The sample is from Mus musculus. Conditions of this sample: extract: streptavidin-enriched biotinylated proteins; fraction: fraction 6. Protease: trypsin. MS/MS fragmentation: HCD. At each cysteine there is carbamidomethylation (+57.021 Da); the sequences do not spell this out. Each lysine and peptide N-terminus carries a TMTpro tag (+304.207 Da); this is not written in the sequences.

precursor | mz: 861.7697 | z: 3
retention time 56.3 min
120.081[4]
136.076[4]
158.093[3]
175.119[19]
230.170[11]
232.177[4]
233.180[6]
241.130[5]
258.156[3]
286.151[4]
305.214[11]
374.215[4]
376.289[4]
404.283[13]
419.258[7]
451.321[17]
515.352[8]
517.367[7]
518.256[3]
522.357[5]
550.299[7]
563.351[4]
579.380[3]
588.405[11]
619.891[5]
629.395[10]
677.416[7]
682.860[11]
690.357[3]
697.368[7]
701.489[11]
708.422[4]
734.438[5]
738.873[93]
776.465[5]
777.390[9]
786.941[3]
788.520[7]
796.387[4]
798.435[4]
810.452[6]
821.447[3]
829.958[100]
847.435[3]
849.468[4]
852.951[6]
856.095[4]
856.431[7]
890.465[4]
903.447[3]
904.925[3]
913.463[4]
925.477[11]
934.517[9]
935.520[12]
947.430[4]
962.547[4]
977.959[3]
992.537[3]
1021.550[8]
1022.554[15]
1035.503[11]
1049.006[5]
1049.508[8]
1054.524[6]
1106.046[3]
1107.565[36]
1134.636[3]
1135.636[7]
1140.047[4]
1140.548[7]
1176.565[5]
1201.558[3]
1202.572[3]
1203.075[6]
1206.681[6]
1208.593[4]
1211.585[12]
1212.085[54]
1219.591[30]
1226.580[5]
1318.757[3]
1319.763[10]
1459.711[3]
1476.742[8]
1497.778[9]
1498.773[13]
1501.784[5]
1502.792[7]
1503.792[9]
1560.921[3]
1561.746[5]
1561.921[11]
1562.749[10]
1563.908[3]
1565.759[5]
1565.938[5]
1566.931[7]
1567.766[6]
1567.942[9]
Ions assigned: 175.119: y1 +R, 374.215: y3 +AQ, 1035.503: y8, 518.256: y8 2+, 1219.591: y10 +PS, 1476.742: y12 +TR, 738.873: y12 2+, 796.387: y13 2+ +D, 977.959: y16 2+ +FSE, 515.352: b2 +PI, 629.395: b3 +N, 776.465: b4 +F, 992.537: b6 +SE, 1107.565: b7 +D, 682.860: b9 2+ +TR, 903.447: b13 2+, 1049.006: b15 2+ +YQ, 158.093: y1-NH3, 286.151: y2-NH3, 1202.572: y10-NH3, 1459.711: y12-NH3, 856.095: parent-NH3 3+, 120.081: F immonium, 136.076: Y immonium, 305.214: cleaved tag, 856.431: parent-NH3 3+ isotope, 1049.508: b15 2+ isotope
Candidate peptides:
#1 PINFSEDTRPSPCYQLAQR - very strong
Modified residues: only the fixed ones
Elemental formula: C106[13C]7H176N30[15N]2O35S
Theoretical neutral mass: 2582.2872 Da
Precursor mass error: +0.0 ppm
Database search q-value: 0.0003
Protein match: Large ribosomal subunit protein mL38 (Mrpl38, Q8K2M0)
Order taken from the database: P1-I2, S5-E6, T8-R9, P10-S11, P12-C13, Y14-Q15, A17-Q18